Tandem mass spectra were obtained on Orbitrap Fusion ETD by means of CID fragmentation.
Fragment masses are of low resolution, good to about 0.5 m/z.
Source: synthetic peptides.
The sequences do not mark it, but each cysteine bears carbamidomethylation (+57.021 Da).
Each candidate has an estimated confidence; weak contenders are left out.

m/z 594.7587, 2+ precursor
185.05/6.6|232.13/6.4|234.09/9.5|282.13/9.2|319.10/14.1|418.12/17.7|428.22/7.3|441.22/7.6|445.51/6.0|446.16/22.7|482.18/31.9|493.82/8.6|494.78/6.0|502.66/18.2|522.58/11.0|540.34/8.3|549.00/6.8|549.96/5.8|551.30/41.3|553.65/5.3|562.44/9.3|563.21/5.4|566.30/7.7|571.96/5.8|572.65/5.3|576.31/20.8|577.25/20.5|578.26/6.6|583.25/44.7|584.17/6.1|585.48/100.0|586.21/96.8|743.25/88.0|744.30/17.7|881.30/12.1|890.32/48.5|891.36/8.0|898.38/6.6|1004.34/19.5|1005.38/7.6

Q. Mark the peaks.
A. b2 (185.05), y2 (232.13), b3-17 (282.13), y3 (319.10), a4 (418.12), b4-18 (428.22), b4 (446.16), y4 (482.18), y8-18^2 (493.82), y8^2 (502.66), y9^2 (551.30), y5-17 (566.30), y5 (583.25), y5 isotope (584.17), p-18^2 (585.48), y6 (743.25), y6 isotope (744.30), y7 (890.32), y7 isotope (891.36), y8 (1004.34), y8 isotope (1005.38)

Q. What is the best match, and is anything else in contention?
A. SPNFCTYSGR (confident)

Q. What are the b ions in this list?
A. b2 and b4.

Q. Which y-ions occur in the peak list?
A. y2, y3, y4, y5, y6, y7, y8 and y9.